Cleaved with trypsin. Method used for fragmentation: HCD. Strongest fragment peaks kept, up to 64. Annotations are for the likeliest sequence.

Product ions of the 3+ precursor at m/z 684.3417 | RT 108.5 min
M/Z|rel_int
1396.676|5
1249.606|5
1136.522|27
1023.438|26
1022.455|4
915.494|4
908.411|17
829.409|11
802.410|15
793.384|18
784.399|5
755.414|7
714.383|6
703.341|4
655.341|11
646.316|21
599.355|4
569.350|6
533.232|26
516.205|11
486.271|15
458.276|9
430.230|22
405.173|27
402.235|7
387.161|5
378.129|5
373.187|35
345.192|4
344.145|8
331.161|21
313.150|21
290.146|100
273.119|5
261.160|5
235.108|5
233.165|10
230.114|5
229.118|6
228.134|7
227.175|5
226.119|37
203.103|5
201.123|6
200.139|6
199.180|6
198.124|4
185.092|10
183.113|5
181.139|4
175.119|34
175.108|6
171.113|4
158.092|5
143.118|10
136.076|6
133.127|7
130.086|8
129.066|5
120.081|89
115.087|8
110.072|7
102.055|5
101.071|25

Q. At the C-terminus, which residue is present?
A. R, arginine.

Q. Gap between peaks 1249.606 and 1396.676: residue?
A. They sit 147.070 apart, and that matches phenylalanine (F) (residue mass 147.068).

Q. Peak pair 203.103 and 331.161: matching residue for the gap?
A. Spacing 128.058 -> glutamine (Q), residue mass 128.059.

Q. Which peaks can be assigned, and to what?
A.
  101.071 imm(Q)
  120.081 imm(F)
  158.092 y(1)-17
  175.108 a(2)
  175.119 y(1)
  185.092 b(2)-18
  198.124 PQ-28 internal
  199.180 IL-28 internal
  200.139 QV-28 internal
  201.123 LD-28 internal
  203.103 b(2)
  226.119 PQ internal
  227.175 IL internal
  228.134 QV internal
  229.118 LD internal
  230.114 TQ internal
  233.165 FI-28 internal
  261.160 FI internal
  273.119 y(2)-17
  290.146 y(2)
  313.150 b(3)-18
  331.161 b(3)
  344.145 LDD internal
  373.187 PQF internal
  378.129 DDF internal
  387.161 y(3)-18
  402.235 a(4)
  405.173 y(3)
  430.230 b(4)
  486.271 PQFI internal
  516.205 y(4)-17
  533.232 y(4)
  599.355 PQFIL internal
  646.316 y(5)
  655.341 b(6)
  714.383 PQFILD internal
  784.399 b(7)-18
  793.384 y(6)
  802.410 b(7)
  908.411 y(7)
  915.494 b(8)
  1023.438 y(8)
  1136.522 y(9)
  1249.606 y(10)
  1396.676 y(11)

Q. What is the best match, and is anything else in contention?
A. TTQVPQFILDDFIQN[+0.9840]DR
Confidence: 0.99

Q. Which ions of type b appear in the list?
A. b2, b3, b4, b6, b7 and b8.

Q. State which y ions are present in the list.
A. y1, y2, y3, y4, y5, y6, y7, y8, y9, y10 and y11.

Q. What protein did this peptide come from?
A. ATP-dependent RNA helicase A (DHX9, Q08211), residues 418 to 434.

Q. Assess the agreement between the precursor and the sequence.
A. The m/z calculates to 684.3409, so the error is +1.2 ppm.